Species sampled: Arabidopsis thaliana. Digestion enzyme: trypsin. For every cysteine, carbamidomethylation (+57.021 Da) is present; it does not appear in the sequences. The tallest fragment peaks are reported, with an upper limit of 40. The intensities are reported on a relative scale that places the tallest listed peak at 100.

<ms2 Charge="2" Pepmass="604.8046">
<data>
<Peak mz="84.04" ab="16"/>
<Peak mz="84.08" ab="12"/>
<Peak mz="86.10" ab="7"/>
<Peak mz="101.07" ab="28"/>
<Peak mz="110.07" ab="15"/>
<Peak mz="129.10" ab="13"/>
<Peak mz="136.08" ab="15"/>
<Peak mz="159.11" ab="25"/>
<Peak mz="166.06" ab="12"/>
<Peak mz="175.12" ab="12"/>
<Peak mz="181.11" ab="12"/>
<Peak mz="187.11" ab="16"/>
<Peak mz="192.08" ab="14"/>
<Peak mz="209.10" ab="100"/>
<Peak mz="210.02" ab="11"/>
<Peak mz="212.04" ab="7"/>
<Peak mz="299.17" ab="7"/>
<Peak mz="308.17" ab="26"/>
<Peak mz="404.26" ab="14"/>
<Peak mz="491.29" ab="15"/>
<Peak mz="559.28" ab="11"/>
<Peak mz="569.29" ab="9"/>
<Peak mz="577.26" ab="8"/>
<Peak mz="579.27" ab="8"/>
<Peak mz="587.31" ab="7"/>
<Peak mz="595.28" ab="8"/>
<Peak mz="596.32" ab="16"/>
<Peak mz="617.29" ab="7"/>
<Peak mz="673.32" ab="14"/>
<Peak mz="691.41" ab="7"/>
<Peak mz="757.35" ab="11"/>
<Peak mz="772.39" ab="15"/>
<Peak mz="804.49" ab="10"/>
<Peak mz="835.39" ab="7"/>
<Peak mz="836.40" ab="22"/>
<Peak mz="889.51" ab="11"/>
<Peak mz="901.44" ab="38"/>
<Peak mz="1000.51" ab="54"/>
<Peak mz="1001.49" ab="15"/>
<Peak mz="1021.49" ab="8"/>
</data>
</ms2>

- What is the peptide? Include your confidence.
  AHVEVNPESAR
How sure: 99%

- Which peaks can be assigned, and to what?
    84.04 imm E-H2O
  110.07 imm H
  175.12 y1
  181.11 a2
  209.10 b2
  308.17 b3
  559.28 y5
  569.29 y10^2+
  673.32 y6
  772.39 y7
  901.44 y8
  1000.51 y9

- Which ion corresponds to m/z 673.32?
  What appears at m/z 673.32 is y6, namely the last 6 residues (NPESAR), charge 1+.